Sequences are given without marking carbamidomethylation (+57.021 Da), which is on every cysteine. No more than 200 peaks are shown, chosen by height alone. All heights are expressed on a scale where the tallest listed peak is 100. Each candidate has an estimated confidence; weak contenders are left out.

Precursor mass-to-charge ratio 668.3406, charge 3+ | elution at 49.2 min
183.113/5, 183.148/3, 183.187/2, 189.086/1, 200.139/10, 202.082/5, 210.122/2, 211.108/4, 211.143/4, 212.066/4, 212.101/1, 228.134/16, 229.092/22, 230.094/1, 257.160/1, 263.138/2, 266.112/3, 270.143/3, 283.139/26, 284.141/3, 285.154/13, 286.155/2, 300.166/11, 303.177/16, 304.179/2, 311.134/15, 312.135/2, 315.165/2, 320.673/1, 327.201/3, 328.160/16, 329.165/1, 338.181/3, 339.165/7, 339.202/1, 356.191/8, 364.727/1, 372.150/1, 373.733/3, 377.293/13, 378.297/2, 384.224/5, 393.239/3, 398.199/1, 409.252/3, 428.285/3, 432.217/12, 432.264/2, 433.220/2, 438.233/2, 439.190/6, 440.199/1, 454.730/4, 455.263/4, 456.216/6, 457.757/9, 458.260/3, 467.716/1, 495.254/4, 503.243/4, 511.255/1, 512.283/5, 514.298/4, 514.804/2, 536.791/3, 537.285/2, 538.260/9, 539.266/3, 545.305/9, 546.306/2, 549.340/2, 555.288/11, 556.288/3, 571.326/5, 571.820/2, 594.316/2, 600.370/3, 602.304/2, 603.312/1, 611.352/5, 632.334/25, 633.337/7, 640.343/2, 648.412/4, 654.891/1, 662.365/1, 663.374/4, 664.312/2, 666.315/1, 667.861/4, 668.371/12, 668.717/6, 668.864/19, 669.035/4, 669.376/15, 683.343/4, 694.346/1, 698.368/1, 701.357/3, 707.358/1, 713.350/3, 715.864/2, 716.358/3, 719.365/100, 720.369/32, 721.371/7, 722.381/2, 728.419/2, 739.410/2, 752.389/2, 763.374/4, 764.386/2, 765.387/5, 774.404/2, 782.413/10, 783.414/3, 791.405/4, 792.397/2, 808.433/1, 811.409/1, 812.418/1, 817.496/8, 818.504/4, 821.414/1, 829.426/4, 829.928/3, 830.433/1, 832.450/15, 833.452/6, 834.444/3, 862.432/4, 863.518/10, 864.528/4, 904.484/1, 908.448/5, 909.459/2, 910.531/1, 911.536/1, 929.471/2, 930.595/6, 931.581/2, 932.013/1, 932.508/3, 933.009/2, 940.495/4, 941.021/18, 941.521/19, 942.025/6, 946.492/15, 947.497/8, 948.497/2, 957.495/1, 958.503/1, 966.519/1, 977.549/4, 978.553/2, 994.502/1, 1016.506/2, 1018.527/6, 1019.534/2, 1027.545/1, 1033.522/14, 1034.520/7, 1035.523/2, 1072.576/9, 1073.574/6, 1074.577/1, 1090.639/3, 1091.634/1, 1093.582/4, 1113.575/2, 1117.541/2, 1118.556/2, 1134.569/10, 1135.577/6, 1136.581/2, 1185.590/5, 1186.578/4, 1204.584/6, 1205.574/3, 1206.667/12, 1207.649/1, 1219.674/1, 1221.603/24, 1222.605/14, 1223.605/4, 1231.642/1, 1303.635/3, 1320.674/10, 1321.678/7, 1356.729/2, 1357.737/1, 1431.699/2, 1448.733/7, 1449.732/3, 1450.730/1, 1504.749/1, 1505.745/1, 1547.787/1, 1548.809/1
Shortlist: {"[Carbamyl]-QGVQVQVSTSNISSLEGAR": 0.99}
Modified residues: carbamylation on the N-terminus | Precursor error: -4.0 ppm | Matched intensity: 57% | Observed mass: 2002.000 Da
Interpreted peaks:
719.365: y_7
720.369: y_7 M+1
632.334: y_6
1221.603: y_12
229.092: b_2
228.134: VQ internal
328.160: b_3
303.177: y_3
311.134: b_3-NH3
832.450: y_8
946.492: y_9
1033.522: y_10
1222.605: y_12 M+1
285.154: GVQ internal
432.217: y_4
300.166: a_3
555.288: b_5
782.413: b_7
1320.674: y_13
1134.569: y_11
200.139: VQ-CO internal
538.260: b_5-NH3
545.305: y_5
947.497: y_9 M+1
356.191: QVQ internal
721.371: y_7 M+2
1448.733: y_14
633.337: y_6 M+1
1034.520: y_10 M+1
1321.678: y_13 M+1
439.190: b_4-NH3
456.216: b_4
1135.577: y_11 M+1
1204.584: y_12-NH3
833.452: y_8 M+1
765.387: b_7-NH3
384.224: GVQV internal
202.082: SN internal
1223.605: y_12 M+2
683.343: b_6
829.426: y_16-H2O(2+)
455.263: VQVQ internal
212.066: b_2-NH3
327.201: VQV internal
1449.732: y_14 M+1
556.288: b_5 M+1
829.928: y_16-H2O(2+) M+1
783.414: b_7 M+1
701.357: y_7-H2O
716.358: y_14-NH3(2+)
539.266: b_5-NH3 M+1
1303.635: y_13-NH3
433.220: y_4 M+1
315.165: QVS internal
929.471: y_9-NH3
774.404: y_15(2+)
1117.541: y_11-NH3
546.306: y_5 M+1
1016.506: y_10-NH3
286.155: GVQ internal M+1
715.864: y_14-H2O(2+)
1035.523: y_10 M+2
722.381: y_7 M+3
1431.699: y_14-NH3
948.497: y_9 M+2
1136.581: y_11 M+2
602.304: y_12-H2O(2+)
312.135: b_3-NH3 M+1
304.179: y_3 M+1
666.315: b_6-NH3
329.165: b_3 M+1
830.433: y_16-H2O(2+) M+2
1450.730: y_14 M+2
189.086: ST internal
1547.787: y_15
230.094: b_2 M+1

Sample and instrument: This sample is of Homo sapiens origin. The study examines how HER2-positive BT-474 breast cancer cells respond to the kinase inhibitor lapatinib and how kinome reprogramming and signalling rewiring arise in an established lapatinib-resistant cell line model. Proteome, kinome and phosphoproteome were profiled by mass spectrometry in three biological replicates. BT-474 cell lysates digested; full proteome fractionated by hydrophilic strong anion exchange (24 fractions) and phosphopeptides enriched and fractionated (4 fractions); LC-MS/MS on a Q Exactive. The digest was prepared with trypsin. Precursor fragmentation: HCD.